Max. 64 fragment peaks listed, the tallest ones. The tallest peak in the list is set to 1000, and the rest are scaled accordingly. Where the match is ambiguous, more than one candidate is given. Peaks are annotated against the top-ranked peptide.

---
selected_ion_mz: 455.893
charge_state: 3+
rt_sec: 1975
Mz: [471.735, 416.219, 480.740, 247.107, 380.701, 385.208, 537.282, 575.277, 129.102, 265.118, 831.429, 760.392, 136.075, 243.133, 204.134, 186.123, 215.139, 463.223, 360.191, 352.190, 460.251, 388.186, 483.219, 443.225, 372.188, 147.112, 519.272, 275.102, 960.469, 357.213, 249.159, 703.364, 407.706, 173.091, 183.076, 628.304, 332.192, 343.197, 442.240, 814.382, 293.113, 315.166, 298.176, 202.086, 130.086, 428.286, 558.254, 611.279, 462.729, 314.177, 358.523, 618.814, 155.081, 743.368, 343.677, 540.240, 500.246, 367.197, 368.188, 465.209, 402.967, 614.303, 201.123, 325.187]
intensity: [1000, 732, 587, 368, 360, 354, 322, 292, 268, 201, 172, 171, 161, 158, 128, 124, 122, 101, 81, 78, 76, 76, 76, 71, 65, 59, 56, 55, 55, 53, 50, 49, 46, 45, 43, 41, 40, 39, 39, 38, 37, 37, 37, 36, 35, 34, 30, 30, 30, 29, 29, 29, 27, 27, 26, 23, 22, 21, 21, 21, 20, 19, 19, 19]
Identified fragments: 129.102 = y1-H2O, 130.086 = y1-NH3, 136.075 = immonium Y, 147.112 = y1, 186.123 = y2-H2O, 204.134 = y2, 215.139 = internal IE-CO, 243.133 = internal IE, 265.118 = a2, 275.102 = b2-H2O, 293.113 = b2, 315.166 = y3-NH3, 332.192 = y3, 343.677 = y6-NH3^2, 352.190 = y6^2, 358.523 = y10^3, 372.188 = y7-NH3^2, 380.701 = y7^2, 388.186 = b3-H2O, 407.706 = y8-NH3^2, 416.219 = y8^2, 442.240 = y4-H2O, 443.225 = y4-NH3, 460.251 = y4, 471.735 = y9-H2O^2, 480.740 = y9^2, 500.246 = internal KDQQ, 537.282 = y10^2, 558.254 = y5-NH3, 575.277 = y5, 618.814 = y11^2, 743.368 = y7-NH3, 760.392 = y7, 831.429 = y8, 960.469 = y9
Putative peptide: EYIEAGKDQQGK
Assignment confidence: 99%
Bond coverage: 11 of 11 | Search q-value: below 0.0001 | Order taken from the database: none

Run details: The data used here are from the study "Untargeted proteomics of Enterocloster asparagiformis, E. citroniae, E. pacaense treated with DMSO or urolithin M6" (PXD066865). Conditions of this sample: material: cell lysate; treatment: vehicle (DMSO); time: 4 h. Digestion: trypsin. The mass spectrometer used for acquisition was Orbitrap Fusion.